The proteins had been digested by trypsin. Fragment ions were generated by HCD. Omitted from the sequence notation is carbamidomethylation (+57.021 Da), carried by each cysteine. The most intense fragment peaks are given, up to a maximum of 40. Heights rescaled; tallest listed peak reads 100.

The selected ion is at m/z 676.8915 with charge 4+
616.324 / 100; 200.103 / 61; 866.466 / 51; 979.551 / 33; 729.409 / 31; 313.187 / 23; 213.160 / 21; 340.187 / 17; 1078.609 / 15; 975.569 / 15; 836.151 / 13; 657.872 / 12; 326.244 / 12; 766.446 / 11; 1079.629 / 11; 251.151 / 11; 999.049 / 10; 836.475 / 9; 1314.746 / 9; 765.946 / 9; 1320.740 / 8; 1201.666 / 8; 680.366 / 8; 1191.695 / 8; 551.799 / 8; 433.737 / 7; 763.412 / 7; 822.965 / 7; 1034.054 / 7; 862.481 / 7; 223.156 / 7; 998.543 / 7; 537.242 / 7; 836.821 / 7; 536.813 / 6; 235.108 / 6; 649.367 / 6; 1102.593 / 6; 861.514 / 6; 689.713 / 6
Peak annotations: 616.324 y5+, 729.409 y6+, 866.466 y7+, 433.737 y7++, 979.551 y8+, 1078.609 y9+, 1191.695 y10+, 1320.740 y11+, 765.946 y13++, 822.965 y14++, 998.543 y17++, 1034.054 y18++, 689.713 y18+++, 200.103 b2+, 313.187 b3+, 213.160 int(LV), 223.156 int(LH-CO), 251.151 int(LH), 326.244 int(LVL), 340.187 int(PLE), 766.446 y13++ 13C, 999.049 y17++ 13C
Match: AQLVLIAHDVNPLEIVLHLPALCR
Match probability: 99%
Lower-ranked matches: none close
Mods: only the fixed ones | Mass error: +4.1 ppm | Share of listed intensity explained: 75% | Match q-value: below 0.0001 | Neutral mass: 2703.537 Da